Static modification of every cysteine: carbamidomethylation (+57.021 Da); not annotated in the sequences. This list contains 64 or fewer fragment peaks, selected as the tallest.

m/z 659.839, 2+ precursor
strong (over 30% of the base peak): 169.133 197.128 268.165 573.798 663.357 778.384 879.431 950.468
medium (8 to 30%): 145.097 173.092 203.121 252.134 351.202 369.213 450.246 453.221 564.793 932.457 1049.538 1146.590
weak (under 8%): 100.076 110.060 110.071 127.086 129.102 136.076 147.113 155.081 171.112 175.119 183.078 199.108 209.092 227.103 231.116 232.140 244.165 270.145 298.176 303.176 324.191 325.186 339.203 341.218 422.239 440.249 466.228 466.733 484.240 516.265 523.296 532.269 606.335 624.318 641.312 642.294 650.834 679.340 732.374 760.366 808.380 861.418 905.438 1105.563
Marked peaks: no assignments
Putative peptide: none found
Neutral mass: 1317.663 Da

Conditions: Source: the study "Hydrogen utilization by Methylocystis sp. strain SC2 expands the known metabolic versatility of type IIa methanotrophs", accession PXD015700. Sample: Methylocystis hydrogenophila. Recorded for this sample: strain: SC2; material: cells. Cleavage enzyme: trypsin. Measurements were performed with Q Exactive as the instrument.